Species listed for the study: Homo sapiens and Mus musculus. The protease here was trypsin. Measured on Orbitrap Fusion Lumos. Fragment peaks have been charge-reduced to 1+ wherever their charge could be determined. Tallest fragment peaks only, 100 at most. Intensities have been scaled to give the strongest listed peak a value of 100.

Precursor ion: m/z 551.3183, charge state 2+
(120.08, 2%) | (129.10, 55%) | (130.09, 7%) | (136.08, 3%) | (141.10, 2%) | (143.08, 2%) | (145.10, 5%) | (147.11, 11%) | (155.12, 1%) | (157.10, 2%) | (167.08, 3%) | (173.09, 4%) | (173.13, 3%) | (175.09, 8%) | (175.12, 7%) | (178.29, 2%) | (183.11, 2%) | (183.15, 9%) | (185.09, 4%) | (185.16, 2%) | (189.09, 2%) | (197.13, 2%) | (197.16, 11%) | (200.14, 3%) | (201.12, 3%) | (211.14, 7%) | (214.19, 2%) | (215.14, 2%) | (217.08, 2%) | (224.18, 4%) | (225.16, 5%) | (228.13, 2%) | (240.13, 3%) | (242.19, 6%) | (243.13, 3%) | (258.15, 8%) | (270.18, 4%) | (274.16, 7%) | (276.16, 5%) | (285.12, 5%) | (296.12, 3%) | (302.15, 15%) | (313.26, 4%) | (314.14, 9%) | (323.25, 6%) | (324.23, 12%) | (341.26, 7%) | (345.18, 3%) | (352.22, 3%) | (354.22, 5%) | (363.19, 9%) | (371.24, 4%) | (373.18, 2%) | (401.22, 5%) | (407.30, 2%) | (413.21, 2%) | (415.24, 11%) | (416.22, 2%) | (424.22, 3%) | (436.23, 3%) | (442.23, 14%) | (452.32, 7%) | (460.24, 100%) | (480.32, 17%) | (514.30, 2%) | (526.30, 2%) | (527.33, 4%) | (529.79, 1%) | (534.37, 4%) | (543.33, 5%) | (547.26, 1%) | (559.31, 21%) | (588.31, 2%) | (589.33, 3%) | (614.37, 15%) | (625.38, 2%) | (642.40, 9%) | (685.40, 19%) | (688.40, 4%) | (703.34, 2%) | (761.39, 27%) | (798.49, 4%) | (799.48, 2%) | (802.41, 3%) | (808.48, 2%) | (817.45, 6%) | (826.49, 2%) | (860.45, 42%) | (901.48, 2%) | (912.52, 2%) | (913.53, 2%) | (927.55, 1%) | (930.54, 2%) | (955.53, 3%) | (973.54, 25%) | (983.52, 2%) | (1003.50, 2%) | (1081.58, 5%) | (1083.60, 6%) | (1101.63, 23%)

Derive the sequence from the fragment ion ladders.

Neutral precursor mass: 1100.622 Da, from m/z 551.3183 at charge 2+.

From the C-terminus, the y series, with water plus one proton (19.018) as its origin:
y1 147.11: +128.09 = K
y2 276.16: +129.05 = E
y3 363.19: +87.03 = S
y4 460.24: +97.05 = P
y5 559.31: +99.07 = V
y ion 761.39: +202.08 = maybe A + M, or T + T; order not shown
y ion 860.45: +99.06 = V
y ion 973.54: +113.09 = L/I
Step from the final y ion to the whole peptide (MH+): 128.09 = K

From the N-terminus, the b series, with one proton (1.007) as its origin:
b2 242.19: +241.18 = maybe K + L/I; order not shown
b3 341.26: +99.07 = V
b ion 543.33: +202.07 = maybe A + M, or D + S; order not shown
b ion 642.40: +99.07 = V
b ion 826.49: +184.09 = maybe P + S; order not shown
b ion 955.53: +129.04 = E
Subtracting water and the last b ion from MH+: 128.09 = K

From these steps alone: KLV<gap 202.07>VPSEK. Any L could be I.

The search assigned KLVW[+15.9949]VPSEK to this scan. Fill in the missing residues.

Gap 202.07 -> W[+15.9949] (202.074)
Peptide mass: 1100.623 Da (calculated).

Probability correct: 90%
Ions assigned:
- 147.11: y1+
- 276.16: y2+
- 363.19: y3+
- 460.24: y4+
- 559.31: y5+
- 761.39: y6+
- 860.45: y7+
- 973.54: y8+
- 242.19: b2+
- 341.26: b3+
- 543.33: b4+
- 642.40: b5+
- 826.49: b7+
- 955.53: b8+
- 129.10: y1-H2O+
- 130.09: y1-NH3+
- 258.15: y2-H2O+
- 345.18: y3-H2O+
- 442.23: y4-H2O+
- 224.18: b2-H2O+
- 225.16: b2-NH3+
- 323.25: b3-H2O+
- 324.23: b3-NH3+
- 526.30: b4-NH3+
- 625.38: b5-NH3+
- 808.48: b7-H2O+
- 214.19: a2+
- 313.26: a3+
- 798.49: a7+
- 1101.63: precursor+
- 157.10: internal PS-CO
- 167.08: internal PS-H2O
- 185.09: internal PS
- 189.09: internal SE-CO
- 197.13: internal VP
- 217.08: internal SE
- 274.16: internal VW[+15.9949]-CO
- 296.12: internal PSE-H2O
- 302.15: internal VW[+15.9949]
- 314.14: internal PSE
- 401.22: internal VW[+15.9949]V
- 413.21: internal VPSE
- 415.24: internal LVW[+15.9949]
- 514.30: internal LVW[+15.9949]V